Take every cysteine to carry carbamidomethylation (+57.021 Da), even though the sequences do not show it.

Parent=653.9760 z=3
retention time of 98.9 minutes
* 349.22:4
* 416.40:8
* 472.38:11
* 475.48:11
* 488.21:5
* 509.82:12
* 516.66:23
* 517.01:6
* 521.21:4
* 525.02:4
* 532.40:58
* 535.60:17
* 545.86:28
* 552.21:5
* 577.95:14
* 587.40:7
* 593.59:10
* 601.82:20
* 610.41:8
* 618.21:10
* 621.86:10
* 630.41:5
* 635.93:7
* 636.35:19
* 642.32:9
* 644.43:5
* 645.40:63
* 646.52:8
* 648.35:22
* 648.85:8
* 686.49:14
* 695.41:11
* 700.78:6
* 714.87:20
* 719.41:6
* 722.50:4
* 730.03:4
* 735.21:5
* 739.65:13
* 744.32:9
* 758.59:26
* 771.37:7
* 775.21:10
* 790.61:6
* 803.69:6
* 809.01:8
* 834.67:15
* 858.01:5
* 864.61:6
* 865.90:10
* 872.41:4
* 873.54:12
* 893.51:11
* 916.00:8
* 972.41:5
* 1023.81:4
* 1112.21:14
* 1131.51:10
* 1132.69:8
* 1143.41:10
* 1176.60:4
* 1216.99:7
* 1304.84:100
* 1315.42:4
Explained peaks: 475.48 y3; 532.40 y4; 645.40 y5; 758.59 y6; 1304.84 y11; 771.37 y13^2+; 349.22 b3; 509.82 b9^2+; 1131.51 b10; 601.82 b11^2+; 714.87 b13^2+; 893.51 b16^2+; 648.35 parent-H2O^3+; 646.52 y5 iso1; 1132.69 b10 iso1
Candidates, best first:
1. MCGAVHCSDIAILGYHR, 0.99
Elemental formula: C82H130N26O24S3
Calculated monoisotopic mass: 1958.8913 Da
Precursor error: +7.6 ppm
Share of listed intensity explained: 47%
Backbone bonds with an ion: 10 of 16
Species: Desulfonema limicola

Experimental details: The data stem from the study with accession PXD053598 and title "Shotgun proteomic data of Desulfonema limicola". Organism of origin: Desulfonema limicola str. Jadebusen. Experimental condition: strain: Jadebusen; material: cells; extract: whole-cell urea/thiourea lysate, tryptic in-solution digest (shotgun). The proteins had been digested by trypsin. Acquisition instrument: Bruker Daltonics amaZon series. Fragment tolerance: 0.5 m/z.